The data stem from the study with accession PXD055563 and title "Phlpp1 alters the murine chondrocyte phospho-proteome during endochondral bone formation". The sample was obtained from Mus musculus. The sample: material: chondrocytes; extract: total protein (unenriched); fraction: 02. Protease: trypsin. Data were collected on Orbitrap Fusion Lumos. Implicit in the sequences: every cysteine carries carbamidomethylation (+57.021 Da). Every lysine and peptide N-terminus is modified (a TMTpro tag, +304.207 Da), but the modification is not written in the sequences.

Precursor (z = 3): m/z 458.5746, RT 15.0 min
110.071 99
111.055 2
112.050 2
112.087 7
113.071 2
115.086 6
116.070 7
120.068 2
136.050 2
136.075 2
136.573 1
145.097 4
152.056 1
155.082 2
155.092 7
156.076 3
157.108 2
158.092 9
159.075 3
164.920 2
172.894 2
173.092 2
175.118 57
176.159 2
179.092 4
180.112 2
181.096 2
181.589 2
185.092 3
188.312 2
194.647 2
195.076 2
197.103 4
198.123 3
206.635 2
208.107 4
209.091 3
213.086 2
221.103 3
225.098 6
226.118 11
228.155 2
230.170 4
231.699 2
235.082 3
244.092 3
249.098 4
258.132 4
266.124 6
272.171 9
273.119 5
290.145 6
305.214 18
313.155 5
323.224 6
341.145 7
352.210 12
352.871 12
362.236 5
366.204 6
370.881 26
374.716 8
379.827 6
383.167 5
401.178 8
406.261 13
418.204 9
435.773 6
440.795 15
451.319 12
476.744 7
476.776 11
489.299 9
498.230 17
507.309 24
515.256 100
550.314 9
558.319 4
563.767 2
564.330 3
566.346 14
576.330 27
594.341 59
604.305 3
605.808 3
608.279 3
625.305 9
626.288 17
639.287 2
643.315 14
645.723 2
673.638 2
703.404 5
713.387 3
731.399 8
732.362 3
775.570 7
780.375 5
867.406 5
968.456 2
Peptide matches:
  TTSHQPQDR, 0.99
Modifications: only the fixed ones | Formula: C50[13C]7H93N17[15N]2O20 | Backbone bonds with an ion: 8 of 8 | Source protein: Equilibrative nucleoside transporter 1 (Slc29a1, Q9JIM1) | Residues: 2-10
Peak annotations:
mz,ion
515.26,y4
110.07,Imm-H
594.34,b3
175.12,y1
576.33,b3-H2O
507.31,b2
305.21,tag ion
626.29,y5-NH3
498.23,y4-NH3
643.32,y5
566.35,a3
406.26,b1
226.12,internal QP
418.20,y3
489.30,b2-H2O
158.09,y1-NH3
625.31,y5-H2O
731.40,b4
401.18,y3-NH3
112.09,Imm-R-NH3
341.15,internal PQD
366.20,b4(2+)
225.10,internal SH
290.15,y2
266.12,internal HQ
313.16,y5-H2O(2+)
703.40,a4
780.38,y6
273.12,y2-NH3
867.41,y7
197.10,internal SH-CO
258.13,y4(2+)
713.39,b4-H2O
244.09,internal QD
198.12,internal QP-CO
968.46,y8
157.11,y1-H2O
136.57,y2-H2O(2+)